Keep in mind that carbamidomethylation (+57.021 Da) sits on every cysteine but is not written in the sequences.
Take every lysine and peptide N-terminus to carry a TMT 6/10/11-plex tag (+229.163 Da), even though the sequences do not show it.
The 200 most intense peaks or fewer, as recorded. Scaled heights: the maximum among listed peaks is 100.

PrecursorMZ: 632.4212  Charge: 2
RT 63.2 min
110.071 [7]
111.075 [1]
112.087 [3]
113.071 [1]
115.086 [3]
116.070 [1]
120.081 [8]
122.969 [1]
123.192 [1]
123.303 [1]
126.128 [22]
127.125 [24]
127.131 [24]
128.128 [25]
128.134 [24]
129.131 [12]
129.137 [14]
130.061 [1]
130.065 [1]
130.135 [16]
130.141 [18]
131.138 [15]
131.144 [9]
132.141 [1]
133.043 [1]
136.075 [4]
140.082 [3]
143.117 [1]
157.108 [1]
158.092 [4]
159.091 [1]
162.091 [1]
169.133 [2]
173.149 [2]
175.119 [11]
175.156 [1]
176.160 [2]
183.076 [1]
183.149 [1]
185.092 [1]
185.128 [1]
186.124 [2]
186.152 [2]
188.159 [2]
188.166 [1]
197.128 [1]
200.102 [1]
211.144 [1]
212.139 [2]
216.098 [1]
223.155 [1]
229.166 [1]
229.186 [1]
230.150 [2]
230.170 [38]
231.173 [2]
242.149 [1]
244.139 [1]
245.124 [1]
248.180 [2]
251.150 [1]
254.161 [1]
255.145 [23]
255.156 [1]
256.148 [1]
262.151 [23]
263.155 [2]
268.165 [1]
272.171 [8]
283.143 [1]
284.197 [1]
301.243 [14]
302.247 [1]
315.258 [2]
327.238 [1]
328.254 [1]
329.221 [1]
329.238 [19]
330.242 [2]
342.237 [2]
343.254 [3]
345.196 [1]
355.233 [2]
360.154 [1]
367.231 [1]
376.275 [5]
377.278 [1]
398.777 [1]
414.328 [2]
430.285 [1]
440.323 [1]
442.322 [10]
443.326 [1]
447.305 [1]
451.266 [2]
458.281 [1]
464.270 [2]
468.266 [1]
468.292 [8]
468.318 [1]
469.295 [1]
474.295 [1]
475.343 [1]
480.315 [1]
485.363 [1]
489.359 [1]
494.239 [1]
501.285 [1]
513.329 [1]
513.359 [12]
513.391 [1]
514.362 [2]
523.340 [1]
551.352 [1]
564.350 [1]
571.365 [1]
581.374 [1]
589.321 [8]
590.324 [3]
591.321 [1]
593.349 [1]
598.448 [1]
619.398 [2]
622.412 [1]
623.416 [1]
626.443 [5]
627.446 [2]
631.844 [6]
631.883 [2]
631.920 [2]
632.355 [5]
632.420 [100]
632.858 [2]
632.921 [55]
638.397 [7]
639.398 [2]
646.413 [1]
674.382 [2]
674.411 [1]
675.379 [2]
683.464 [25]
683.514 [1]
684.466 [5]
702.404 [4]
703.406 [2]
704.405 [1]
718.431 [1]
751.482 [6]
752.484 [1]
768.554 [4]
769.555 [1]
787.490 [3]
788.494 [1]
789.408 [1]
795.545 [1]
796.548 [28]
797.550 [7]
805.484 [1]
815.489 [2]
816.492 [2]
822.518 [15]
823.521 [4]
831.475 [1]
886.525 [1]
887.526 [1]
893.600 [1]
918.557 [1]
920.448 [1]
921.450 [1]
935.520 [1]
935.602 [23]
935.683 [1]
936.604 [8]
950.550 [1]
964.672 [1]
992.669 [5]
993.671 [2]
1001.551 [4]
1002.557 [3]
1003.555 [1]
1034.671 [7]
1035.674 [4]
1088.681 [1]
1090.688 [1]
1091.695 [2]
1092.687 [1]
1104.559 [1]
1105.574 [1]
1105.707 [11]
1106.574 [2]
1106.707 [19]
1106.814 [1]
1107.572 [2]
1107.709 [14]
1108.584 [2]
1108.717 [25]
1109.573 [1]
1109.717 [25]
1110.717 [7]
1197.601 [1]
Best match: VIALGLPVPR
Confidence: very high
Modified residues: only the fixed ones; Molecular formula: C57[13C]4H107N14[15N]O13; Theoretical neutral mass: 1262.8277 Da; Precursor error: +0.1 ppm; Stretches of unproven order: none
Fragment matches: 112.087 [imm. R-NH3] | 126.128 [reporter] | 127.125 [reporter] | 127.131 [reporter] | 128.128 [reporter] | 128.134 [reporter] | 129.131 [reporter] | 129.137 [reporter] | 130.135 [reporter] | 130.141 [reporter] | 131.138 [reporter] | 131.144 [reporter] | 132.141 [reporter iso1] | 157.108 [y1-H2O] | 158.092 [y1-NH3] | 169.133 [PV-CO internal] | 175.119 [y1] | 183.149 [LP-CO internal] | 185.128 [IA internal] | 197.128 [PV internal] | 211.144 [LP internal] | 230.170 [intact tag] | 231.173 [intact tag iso1] | 242.149 [ALG internal] | 254.161 [y2-H2O] | 255.145 [y2-NH3] | 256.148 [y2-NH3 iso1] | 268.165 [GLP internal] | 272.171 [y2] | 284.197 [LGL internal] | 301.243 [a1] | 302.247 [a1 iso1] | 329.238 [b1] | 330.242 [b1 iso1] | 355.233 [IALG internal] | 367.231 [GLPV internal] | 414.328 [a2] | 442.322 [b2] | 443.326 [b2 iso1] | 451.266 [y4-NH3] | 468.292 [y4] | 469.295 [y4 iso1] | 485.363 [a3] | 513.359 [b3] | 514.362 [b3 iso1] | 564.350 [y5-NH3] | 581.374 [y5] | 598.448 [a4] | 623.416 [prec-H2O++] | 626.443 [b4] | 627.446 [b4 iso1] | 632.420 [prec++] | 632.921 [prec++ iso1] | 638.397 [y6] | 639.398 [y6 iso1] | 683.464 [b5] | 684.466 [b5 iso1] | 751.482 [y7] | 752.484 [y7 iso1] | 768.554 [a6] | 769.555 [a6 iso1] | 796.548 [b6] | 797.550 [b6 iso1] | 805.484 [y8-NH3] | 822.518 [y8] | 823.521 [y8 iso1] | 893.600 [b7] | 935.602 [y9] | 936.604 [y9 iso1] | 964.672 [a8] | 992.669 [b8] | 993.671 [b8 iso1]

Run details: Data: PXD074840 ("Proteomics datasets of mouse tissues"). The analysed material came from Mus musculus. Sample details: strain: C57BL/6N; sex: male and female mixed in TMT set. The peptides result from digestion with trypsin. Run on Orbitrap Exploris 240, fragmented with HCD.